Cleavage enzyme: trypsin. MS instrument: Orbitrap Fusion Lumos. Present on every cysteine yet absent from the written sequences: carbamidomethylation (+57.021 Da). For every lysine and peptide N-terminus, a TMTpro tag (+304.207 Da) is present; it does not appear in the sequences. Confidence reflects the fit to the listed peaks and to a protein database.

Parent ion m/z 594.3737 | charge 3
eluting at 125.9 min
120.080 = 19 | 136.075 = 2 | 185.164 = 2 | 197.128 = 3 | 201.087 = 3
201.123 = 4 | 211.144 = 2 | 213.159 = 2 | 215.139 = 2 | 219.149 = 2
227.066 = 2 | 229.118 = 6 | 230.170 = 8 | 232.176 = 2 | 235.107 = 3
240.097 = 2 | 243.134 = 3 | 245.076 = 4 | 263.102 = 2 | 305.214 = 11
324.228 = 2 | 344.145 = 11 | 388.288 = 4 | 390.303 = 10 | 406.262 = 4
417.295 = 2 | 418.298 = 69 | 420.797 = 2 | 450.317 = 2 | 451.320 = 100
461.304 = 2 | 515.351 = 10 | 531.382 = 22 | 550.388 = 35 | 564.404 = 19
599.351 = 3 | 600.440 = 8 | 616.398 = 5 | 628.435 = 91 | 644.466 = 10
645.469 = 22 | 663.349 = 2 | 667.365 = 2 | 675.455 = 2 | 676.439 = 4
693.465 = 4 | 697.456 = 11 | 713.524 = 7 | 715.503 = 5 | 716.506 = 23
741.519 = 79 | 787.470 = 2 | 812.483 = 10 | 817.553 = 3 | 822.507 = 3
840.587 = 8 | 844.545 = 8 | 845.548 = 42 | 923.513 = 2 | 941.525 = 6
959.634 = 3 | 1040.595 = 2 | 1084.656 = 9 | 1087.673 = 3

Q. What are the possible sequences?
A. LPLIVEDFVK (confidence 0.99)

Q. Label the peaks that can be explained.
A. 451.320 y1, 550.388 y2, 697.456 y3, 812.483 y4, 941.525 y5, 1040.595 y6, 418.298 b1, 515.351 b2, 628.435 b3, 741.519 b4, 840.587 b5, 1084.656 b7, 923.513 y5-H2O, 390.303 a1, 600.440 a3, 713.524 a4, 185.164 int IV-CO, 201.123 int VE-CO, 211.144 int PL, 213.159 int IV, 227.066 int ED-H2O, 229.118 int VE, 235.107 int DF-CO, 245.076 int ED, 263.102 int DF, 324.228 int PLI, 344.145 int VED, 667.365 int PLIVED, 120.080 F immonium, 305.214 whole tag

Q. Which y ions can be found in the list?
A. y1, y2, y3, y4, y5 and y6.

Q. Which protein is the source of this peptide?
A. Glutamine amidotransferase-like class 1 domain-containing protein 1 (Gatd1, Q8BFQ8), residues 165 to 174.